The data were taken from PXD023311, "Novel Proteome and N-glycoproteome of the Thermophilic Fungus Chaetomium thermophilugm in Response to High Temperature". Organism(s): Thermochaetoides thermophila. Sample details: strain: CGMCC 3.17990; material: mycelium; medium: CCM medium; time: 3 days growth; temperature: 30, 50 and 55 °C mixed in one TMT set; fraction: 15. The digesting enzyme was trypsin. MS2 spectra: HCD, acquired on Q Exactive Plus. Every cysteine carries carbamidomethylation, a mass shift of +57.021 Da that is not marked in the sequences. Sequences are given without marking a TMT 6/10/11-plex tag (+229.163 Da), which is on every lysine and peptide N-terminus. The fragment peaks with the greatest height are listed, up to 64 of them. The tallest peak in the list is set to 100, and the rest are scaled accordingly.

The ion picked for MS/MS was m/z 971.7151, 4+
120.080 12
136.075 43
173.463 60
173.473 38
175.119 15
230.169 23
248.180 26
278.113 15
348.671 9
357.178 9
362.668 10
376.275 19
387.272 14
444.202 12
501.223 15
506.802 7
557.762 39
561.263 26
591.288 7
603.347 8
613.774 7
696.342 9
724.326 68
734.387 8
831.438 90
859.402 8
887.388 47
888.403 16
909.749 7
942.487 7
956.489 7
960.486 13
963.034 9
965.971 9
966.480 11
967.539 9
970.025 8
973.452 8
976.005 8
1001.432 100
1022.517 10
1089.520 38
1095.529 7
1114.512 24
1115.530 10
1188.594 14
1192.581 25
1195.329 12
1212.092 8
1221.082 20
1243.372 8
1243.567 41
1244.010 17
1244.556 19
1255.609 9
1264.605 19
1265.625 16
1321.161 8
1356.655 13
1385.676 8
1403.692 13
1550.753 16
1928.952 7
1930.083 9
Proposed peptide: GCNYYNIEISGPGADLHSGVFGGTVEEPMTDLVR [0.99]
Modified residues: only the fixed ones; Calculated mass: 3882.8396 Da; Explained intensity: 66%; Bond coverage: 22 of 33; Species: Chaetomium thermophilum; Residues whose order the peaks leave open: G1-N3, P12-G13, A14-D15, H17-V20, G22-T24, T30-D31, L32-V33
Annotated peaks: {"y1": 175.119, "y3": 387.272, "y5": 603.347, "y6": 734.387, "y7": 831.438, "y8": 960.486, "y9": 1089.520, "y10": 1188.594, "y13": 1403.692, "y14": 1550.753, "y18^2": 965.971, "y19^2": 1022.517, "y21^2": 1115.530, "y23^2": 1192.581, "y24^2": 1221.082, "y25^2": 1264.605, "y26^2": 1321.161, "y27^2": 1385.676, "b3": 561.263, "b4": 724.326, "b5": 887.388, "b6": 1001.432, "b7": 1114.512, "b8": 1243.567, "b9": 1356.655, "y8-H2O": 942.487, "y24-H2O^2": 1212.092, "y25-H2O^2": 1255.609, "a5": 859.402, "internal-NY": 278.113, "internal-NIE": 357.178, "internal-PGADLH": 591.288, "imm(F)": 120.080, "imm(Y)": 136.075, "whole tag": 230.169, "y18^2 M+1": 966.480}